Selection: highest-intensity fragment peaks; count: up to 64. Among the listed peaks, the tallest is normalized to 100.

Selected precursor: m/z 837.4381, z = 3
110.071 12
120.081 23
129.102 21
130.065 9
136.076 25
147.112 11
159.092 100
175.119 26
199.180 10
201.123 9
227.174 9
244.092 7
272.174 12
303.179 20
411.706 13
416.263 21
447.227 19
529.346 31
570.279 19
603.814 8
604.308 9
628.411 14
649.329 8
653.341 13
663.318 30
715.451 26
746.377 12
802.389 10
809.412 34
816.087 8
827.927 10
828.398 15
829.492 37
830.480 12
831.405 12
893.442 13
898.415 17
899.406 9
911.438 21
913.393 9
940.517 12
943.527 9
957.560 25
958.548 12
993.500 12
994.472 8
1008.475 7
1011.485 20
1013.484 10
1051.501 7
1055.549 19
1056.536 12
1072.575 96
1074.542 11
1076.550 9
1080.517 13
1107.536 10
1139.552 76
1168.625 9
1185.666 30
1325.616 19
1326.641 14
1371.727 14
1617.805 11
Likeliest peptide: ILNAHM(+15.99)DSLQWIDQNSVLLQR (confidence 0.90)
PTMs: oxidation on M6; Theoretical neutral mass: 2509.2747 Da; Measured neutral mass: 2509.292 Da; Residues the ladder does not order: N3-S8
Fragment assignments: 175.119 (y1); 303.179 (y2); 416.263 (y3); 529.346 (y4); 628.411 (y5); 715.451 (y6); 829.492 (y7); 957.560 (y8); 1072.575 (y9); 1185.666 (y10); 1371.727 (y11); 227.174 (b2); 898.415 (b8); 1011.485 (b9); 1139.552 (b10); 570.279 (b10++); 1325.616 (b11); 663.318 (b11++); 940.517 (y8-NH3); 1055.549 (y9-NH3); 1168.625 (y10-NH3); 1076.550 (y18-H2O++); 993.500 (b9-H2O); 994.472 (b9-NH3); 1617.805 (b14-CH4SO); 199.180 (a2); 201.123 (int(SL)); 244.092 (int(DQ)); 110.071 (Imm-H); 159.092 (Imm-W)

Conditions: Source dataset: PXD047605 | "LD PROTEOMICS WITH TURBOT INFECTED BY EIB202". The sample under study is from Scophthalmus maximus. The sample: material: liver lipid droplets; time: 48 hours post-injection; treatment: PBS injection (control). Digest: trypsin. Tandem mass spectra were obtained on Q Exactive HF by means of HCD fragmentation.